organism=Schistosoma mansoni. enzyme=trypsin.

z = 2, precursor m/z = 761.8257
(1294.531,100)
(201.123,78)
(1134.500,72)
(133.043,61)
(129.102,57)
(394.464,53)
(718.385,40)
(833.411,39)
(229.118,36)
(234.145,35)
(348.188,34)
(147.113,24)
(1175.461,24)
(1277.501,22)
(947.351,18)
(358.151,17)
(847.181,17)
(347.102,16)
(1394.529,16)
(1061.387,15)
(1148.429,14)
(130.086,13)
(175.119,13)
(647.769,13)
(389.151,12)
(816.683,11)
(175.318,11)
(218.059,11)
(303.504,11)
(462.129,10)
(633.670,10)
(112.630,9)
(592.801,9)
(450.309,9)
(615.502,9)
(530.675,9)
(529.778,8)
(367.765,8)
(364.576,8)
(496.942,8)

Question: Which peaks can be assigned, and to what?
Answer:
147.113 → y1
234.145 → y2
348.188 → y3
718.385 → y6
833.411 → y7
1134.500 → y10
1294.531 → y11
647.769 → y11++
229.118 → b2
389.151 → b3
1175.461 → b10
129.102 → y1-H2O
130.086 → y1-NH3
1277.501 → y11-NH3
201.123 → a2
218.059 → C(cam)G internal
347.102 → EC(cam)G internal
462.129 → C(cam)GED internal
133.043 → imm. C(cam)

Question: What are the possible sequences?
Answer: VEC(cam)GEDDRVDNSK - 99%